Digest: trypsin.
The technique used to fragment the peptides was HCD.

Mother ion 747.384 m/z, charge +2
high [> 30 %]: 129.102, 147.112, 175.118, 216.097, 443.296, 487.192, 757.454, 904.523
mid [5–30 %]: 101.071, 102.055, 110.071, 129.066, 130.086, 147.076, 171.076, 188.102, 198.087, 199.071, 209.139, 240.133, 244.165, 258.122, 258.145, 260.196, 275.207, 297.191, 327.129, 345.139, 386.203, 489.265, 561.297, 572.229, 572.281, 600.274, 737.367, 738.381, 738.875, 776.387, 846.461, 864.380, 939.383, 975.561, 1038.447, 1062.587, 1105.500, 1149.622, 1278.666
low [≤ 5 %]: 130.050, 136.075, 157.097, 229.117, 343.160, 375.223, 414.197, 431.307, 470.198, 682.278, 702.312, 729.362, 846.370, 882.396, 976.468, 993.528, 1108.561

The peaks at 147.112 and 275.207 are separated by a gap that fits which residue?
With a residue mass of 128.095, lysine (K) matches the gap of 128.095.

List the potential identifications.
NTESSAFGGSLPAKK, probability 0.99

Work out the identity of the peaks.
147.112: y(1), 275.207: y(2), 443.296: y(4), 757.454: y(8), 904.523: y(9), 975.561: y(10), 1062.587: y(11), 1149.622: y(12), 1278.666: y(13), 216.097: b(2), 345.139: b(3), 129.102: y(1)-H2O, 130.086: y(1)-NH3, 198.087: b(2)-H2O, 199.071: b(2)-NH3, 327.129: b(3)-H2O, 572.229: b(6)-H2O, 188.102: a(2), 738.381: precursor-H2O(2+), 738.875: precursor-NH3(2+), 240.133: int GSL-H2O, 258.145: int GSL, 297.191: int PAK, 102.055: imm E

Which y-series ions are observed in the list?
y1, y2, y4, y8, y9, y10, y11, y12 and y13.

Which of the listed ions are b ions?
b2 and b3.

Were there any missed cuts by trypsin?
1 skipped, after K14.